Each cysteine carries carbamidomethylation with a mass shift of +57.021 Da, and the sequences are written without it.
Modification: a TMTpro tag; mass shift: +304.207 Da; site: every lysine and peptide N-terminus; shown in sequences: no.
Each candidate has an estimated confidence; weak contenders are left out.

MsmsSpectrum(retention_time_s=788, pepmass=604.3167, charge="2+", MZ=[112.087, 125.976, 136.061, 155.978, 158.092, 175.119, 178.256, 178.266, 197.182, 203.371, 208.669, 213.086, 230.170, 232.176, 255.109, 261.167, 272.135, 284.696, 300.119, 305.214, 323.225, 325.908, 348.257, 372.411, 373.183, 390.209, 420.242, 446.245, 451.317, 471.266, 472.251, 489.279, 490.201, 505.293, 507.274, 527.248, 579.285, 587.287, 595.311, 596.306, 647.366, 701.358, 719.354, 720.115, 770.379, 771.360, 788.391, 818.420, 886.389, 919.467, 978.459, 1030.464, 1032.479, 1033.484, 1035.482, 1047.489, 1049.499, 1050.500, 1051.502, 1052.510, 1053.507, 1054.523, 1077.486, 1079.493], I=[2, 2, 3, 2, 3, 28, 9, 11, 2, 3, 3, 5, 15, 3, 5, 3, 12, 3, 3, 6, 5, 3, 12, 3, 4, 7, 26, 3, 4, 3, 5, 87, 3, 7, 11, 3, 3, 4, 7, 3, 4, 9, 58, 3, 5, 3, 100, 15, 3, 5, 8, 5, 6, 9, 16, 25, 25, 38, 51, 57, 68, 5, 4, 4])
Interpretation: DSPDVTNR
Est. probability: 0.99
Mods: only the fixed ones
Molecular formula: C43[13C]7H83N13[15N]2O19
Monoisotopic mass: 1206.6165 Da
Precursor mass error: +1.9 ppm
Explained intensity: 48%
Bond coverage: 6 of 7
Source protein: Spectrin beta chain, erythrocytic (Sptb, P15508)
Residues: 807-814
Organism: Mus musculus
Measured neutral mass: 1206.619 Da
Stretches of unproven order: P3-D4
Assigned peaks:
* 112.087 = immonium R-NH3
* 158.092 = y1-NH3
* 175.119 = y1
* 213.086 = internal PD
* 272.135 = y2-NH3
* 300.119 = internal SPD
* 305.214 = tag ion
* 373.183 = y3-NH3
* 390.209 = y3
* 420.242 = b1
* 471.266 = y4-H2O
* 472.251 = y4-NH3
* 489.279 = y4
* 507.274 = b2
* 527.248 = internal PDVTN
* 595.311 = precursor-H2O++
* 701.358 = y6
* 719.354 = b4
* 770.379 = y7-H2O
* 771.360 = y7-NH3
* 788.391 = y7
* 818.420 = b5
* 919.467 = b6

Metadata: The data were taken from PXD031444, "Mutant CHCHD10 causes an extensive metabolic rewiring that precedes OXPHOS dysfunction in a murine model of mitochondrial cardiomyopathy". Organism of origin: Mus musculus. The sample: material: heart. The proteins were cleaved with trypsin. Instrument: Orbitrap Fusion Lumos, HCD.